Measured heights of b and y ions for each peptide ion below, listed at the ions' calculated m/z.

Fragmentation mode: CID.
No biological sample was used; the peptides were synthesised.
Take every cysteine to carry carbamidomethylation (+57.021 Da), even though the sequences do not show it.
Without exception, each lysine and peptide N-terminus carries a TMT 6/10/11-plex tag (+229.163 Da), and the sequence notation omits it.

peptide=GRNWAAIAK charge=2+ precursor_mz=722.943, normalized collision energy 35
1158.694 (2) <y(8)>
1069.610 (59) <b(8)>
1002.593 (55) <y(7)>
998.573 (59) <b(7)>
888.550 (48) <y(6)>
885.489 (33) <b(6)>
814.452 (21) <b(5)>
743.415 (10) <b(4)>
702.471 (87) <y(5)>
631.434 (46) <y(4)>
579.851 (12) <y(8)^2>
560.397 (44) <y(3)>
557.336 (20) <b(3)>
535.309 (12) <b(8)^2>
501.800 (1) <y(7)^2>
499.790 (9) <b(7)^2>
447.313 (100) <y(2)>
443.293 (41) <b(2)>
407.730 (3) <b(5)^2>
376.276 (96) <y(1)>
372.211 (2) <b(4)^2>
316.221 (2) <y(4)^2>
287.192 (5) <b(1)>

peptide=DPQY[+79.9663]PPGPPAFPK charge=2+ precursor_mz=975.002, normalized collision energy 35
1604.807 (22) <y(12)>
1573.729 (1) <b(12)>
1507.755 (3) <y(11)>
1476.676 (21) <b(11)>
1379.696 (3) <y(10)>
1329.608 (7) <b(10)>
1161.518 (3) <b(8)>
1136.667 (100) <y(9)>
1064.465 (15) <b(7)>
1039.614 (9) <y(8)>
942.561 (25) <y(7)>
910.391 (7) <b(5)>
885.540 (25) <y(6)>
813.338 (91) <b(4)>
802.907 (15) <y(12)^2>
788.487 (5) <y(5)>
754.381 (1) <y(11)^2>
691.434 (2) <y(4)>
690.352 (2) <y(10)^2>
620.397 (10) <y(3)>
570.308 (11) <b(3)>
568.837 (6) <y(9)^2>
473.328 (33) <y(2)>
376.276 (6) <y(1)>
345.197 (23) <b(1)>

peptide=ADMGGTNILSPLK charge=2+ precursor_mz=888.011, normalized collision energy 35
1474.814 (9) <y(12)>
1399.745 (18) <b(12)>
1359.787 (30) <y(11)>
1286.661 (1) <b(11)>
1228.746 (17) <y(10)>
1189.608 (53) <b(10)>
1171.725 (33) <y(9)>
1114.703 (6) <y(8)>
1102.576 (61) <b(9)>
1013.656 (12) <y(7)>
989.492 (48) <b(8)>
899.613 (8) <y(6)>
876.408 (18) <b(7)>
786.529 (41) <y(5)>
762.365 (9) <b(6)>
673.445 (74) <y(4)>
661.318 (9) <b(5)>
604.296 (8) <b(4)>
586.413 (100) <y(3)>
557.855 (4) <y(8)^2>
547.275 (12) <b(3)>
489.360 (6) <y(2)>
416.234 (41) <b(2)>
376.276 (45) <y(1)>
301.207 (5) <b(1)>

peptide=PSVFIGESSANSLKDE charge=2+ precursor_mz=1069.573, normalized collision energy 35
1625.822 (19) <y(13)>
1518.800 (7) <b(13)>
1478.754 (22) <y(12)>
1405.716 (4) <b(12)>
1365.670 (63) <y(11)>
1318.684 (11) <b(11)>
1308.648 (11) <y(10)>
1204.641 (11) <b(10)>
1179.605 (44) <y(9)>
1133.604 (11) <b(9)>
1092.573 (22) <y(8)>
1046.572 (26) <b(8)>
1005.541 (59) <y(7)>
959.540 (52) <b(7)>
938.533 (81) <b(14)^2>
934.504 (30) <y(6)>
906.465 (11) <y(15)^2>
830.497 (30) <b(6)>
820.461 (63) <y(5)>
773.476 (70) <b(5)>
733.429 (11) <y(4)>
683.338 (4) <y(11)^2>
660.392 (100) <b(4)>
620.345 (26) <y(3)>
513.323 (56) <b(3)>
414.255 (33) <b(2)>

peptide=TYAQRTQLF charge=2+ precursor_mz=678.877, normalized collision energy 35
1191.668 (1) <b(8)>
1078.584 (9) <b(7)>
1026.537 (47) <y(8)>
950.526 (4) <b(6)>
863.473 (27) <y(7)>
849.478 (7) <b(5)>
792.436 (11) <y(6)>
693.377 (32) <b(4)>
664.378 (9) <y(5)>
596.338 (74) <b(8)^2>
565.318 (33) <b(3)>
539.796 (100) <b(7)^2>
513.772 (4) <y(8)^2>
508.277 (2) <y(4)>
494.281 (20) <b(2)>
475.766 (15) <b(6)^2>
425.243 (22) <b(5)^2>
407.229 (1) <y(3)>
331.218 (17) <b(1)>
279.170 (5) <y(2)>

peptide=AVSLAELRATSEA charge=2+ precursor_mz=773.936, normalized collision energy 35
1246.664 (25) <y(12)>
1241.741 (1) <b(10)>
1147.595 (40) <y(11)>
1069.657 (2) <b(8)>
1060.563 (14) <y(10)>
947.479 (23) <y(9)>
913.556 (15) <b(7)>
876.442 (11) <y(8)>
800.472 (83) <b(6)>
747.400 (100) <y(7)>
729.412 (65) <b(12)^2>
671.429 (44) <b(5)>
664.890 (9) <b(11)^2>
634.315 (6) <y(6)>
621.374 (10) <b(10)^2>
600.392 (23) <b(4)>
570.851 (4) <b(9)^2>
535.332 (23) <b(8)^2>
487.308 (20) <b(3)>
400.276 (22) <b(2)>
301.207 (22) <b(1)>

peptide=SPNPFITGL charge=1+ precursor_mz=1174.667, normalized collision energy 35
1043.572 (23) <b(8)>
986.551 (50) <b(7)>
885.503 (100) <b(6)>
858.472 (33) <y(8)>
772.419 (58) <b(5)>
647.376 (15) <y(6)>
625.351 (4) <b(4)>
528.298 (25) <b(3)>

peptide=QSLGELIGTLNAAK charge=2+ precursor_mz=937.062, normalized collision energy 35
1515.894 (22) <y(13)>
1497.847 (18) <b(13)>
1428.862 (9) <y(12)>
1426.810 (12) <b(12)>
1355.773 (14) <b(11)>
1315.778 (35) <y(11)>
1258.757 (9) <y(10)>
1241.730 (9) <b(10)>
1129.714 (36) <y(9)>
1128.646 (18) <b(9)>
1027.599 (15) <b(8)>
1016.630 (38) <y(8)>
970.577 (60) <b(7)>
903.546 (100) <y(7)>
857.493 (75) <b(6)>
846.525 (19) <y(6)>
745.477 (32) <y(5)>
744.409 (66) <b(5)>
714.935 (4) <y(12)^2>
658.393 (3) <y(11)^2>
632.393 (31) <y(4)>
615.366 (12) <b(4)>
558.345 (15) <b(3)>
518.350 (15) <y(3)>
447.313 (20) <y(2)>
445.261 (16) <b(2)>
376.276 (29) <y(1)>
358.229 (14) <b(1)>

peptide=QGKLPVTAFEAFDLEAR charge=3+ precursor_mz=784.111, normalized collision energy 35
1578.816 (2) <y(14)>
1465.732 (13) <y(13)>
1269.611 (21) <y(11)>
1182.761 (2) <b(7)>
1168.563 (11) <y(10)>
1097.526 (52) <y(9)>
1088.606 (6) <b(16)^2>
1081.713 (5) <b(6)>
1053.088 (51) <b(15)^2>
997.051 (16) <y(16)^2>
988.567 (14) <b(14)^2>
982.645 (1) <b(5)>
968.541 (1) <y(15)^2>
950.458 (14) <y(8)>
932.024 (100) <b(13)^2>
885.592 (11) <b(4)>
874.511 (8) <b(12)^2>
821.415 (18) <y(7)>
800.977 (24) <b(11)^2>
772.508 (8) <b(3)>
765.458 (42) <b(10)^2>
750.378 (9) <y(6)>
733.370 (3) <y(13)^2>
700.937 (29) <b(9)^2>
635.309 (1) <y(11)^2>
627.403 (34) <b(8)^2>
603.310 (5) <y(5)>
591.884 (22) <b(7)^2>
541.360 (36) <b(6)^2>
491.826 (7) <b(5)^2>
488.283 (29) <y(4)>
475.733 (4) <y(8)^2>
443.300 (24) <b(4)^2>
415.250 (2) <b(2)>
386.758 (10) <b(3)^2>
375.199 (2) <y(3)>
358.229 (6) <b(1)>
246.156 (11) <y(2)>